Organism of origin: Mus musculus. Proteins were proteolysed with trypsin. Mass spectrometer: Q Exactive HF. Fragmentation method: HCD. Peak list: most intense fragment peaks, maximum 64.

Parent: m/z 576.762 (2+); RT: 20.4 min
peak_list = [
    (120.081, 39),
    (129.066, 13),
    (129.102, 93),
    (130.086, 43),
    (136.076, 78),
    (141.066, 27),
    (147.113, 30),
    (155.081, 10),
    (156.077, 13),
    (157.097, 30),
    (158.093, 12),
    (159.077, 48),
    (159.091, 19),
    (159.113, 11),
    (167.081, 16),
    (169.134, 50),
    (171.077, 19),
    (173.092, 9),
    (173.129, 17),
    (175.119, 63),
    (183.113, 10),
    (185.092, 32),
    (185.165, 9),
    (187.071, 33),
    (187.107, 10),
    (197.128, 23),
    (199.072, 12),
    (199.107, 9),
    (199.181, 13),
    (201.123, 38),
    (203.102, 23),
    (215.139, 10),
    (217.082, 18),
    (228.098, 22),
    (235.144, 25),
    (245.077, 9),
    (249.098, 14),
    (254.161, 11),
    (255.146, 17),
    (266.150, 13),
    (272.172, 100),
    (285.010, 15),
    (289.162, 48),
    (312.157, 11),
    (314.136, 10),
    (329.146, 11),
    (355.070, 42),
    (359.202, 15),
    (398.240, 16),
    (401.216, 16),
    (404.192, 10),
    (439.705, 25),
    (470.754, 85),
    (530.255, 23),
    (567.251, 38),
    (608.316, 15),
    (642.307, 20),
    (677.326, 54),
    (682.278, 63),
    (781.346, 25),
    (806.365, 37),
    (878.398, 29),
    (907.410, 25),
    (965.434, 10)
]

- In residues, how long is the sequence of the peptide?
  Its length is 10 residues.

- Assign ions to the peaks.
  175.12 y_1 | 272.17 y_2 | 401.22 y_3 | 530.26 y_4 | 677.33 y_5 | 806.37 y_6 | 907.41 y_7 | 158.09 y_1-NH3 | 254.16 y_2-H2O | 255.15 y_2-NH3 | 228.10 b_3-H2O | 329.15 b_4-H2O | 120.08 immonium F

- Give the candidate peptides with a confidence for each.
  GSTTEFEEPR (98%)

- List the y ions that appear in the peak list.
  y1, y2, y3, y4, y5, y6 and y7.

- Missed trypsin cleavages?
  It has none.

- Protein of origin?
  Alpha-2-macroglobulin receptor-associated protein (Lrpap1, P55302), residues 250 to 259.